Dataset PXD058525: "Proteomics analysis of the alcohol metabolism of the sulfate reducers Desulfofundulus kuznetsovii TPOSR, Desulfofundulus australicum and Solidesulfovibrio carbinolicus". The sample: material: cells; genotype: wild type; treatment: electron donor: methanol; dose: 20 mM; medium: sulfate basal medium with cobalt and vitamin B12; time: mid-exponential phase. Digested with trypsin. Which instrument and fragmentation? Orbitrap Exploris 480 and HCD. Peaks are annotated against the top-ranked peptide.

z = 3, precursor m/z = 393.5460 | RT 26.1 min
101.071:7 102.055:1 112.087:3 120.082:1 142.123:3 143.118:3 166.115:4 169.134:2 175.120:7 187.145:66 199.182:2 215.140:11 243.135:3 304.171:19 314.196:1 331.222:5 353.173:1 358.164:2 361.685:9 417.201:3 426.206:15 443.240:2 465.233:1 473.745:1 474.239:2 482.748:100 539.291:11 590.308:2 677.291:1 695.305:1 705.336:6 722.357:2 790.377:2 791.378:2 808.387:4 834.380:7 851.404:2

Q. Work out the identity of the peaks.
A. {"175.12": "y1", "331.22": "y2", "166.12": "y2++", "304.17": "y4++", "722.36": "y5", "361.69": "y5++", "851.40": "y6", "426.21": "y6++", "482.75": "y7++", "539.29": "y8++", "215.14": "b2", "314.20": "y2-NH3", "443.24": "y3-NH3", "590.31": "y4-NH3", "705.34": "y5-NH3", "353.17": "y5-NH3++", "834.38": "y6-NH3", "417.20": "y6-H2O++", "473.75": "y7-H2O++", "474.24": "y7-NH3++", "187.15": "a2", "243.14": "internal-IE", "358.16": "internal-IED", "102.06": "immonium E", "112.09": "immonium R-NH3", "120.08": "immonium F"}

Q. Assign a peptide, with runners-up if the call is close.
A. TIIEDFERR
Confidence: firm
Alternative assignments: -

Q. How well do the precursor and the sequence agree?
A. theoretical_mz=393.5437; error=+6.0 ppm.

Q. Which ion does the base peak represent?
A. The m/z 482.748 peak is y7++, meaning the last 7 residues (IEDFERR), charge 2+.

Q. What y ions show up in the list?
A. y1, y2, y4, y5, y6, y7 and y8.

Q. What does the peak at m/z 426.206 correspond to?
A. m/z 426.206 is identified as y6++, representing the last 6 residues (EDFERR), charge 2+.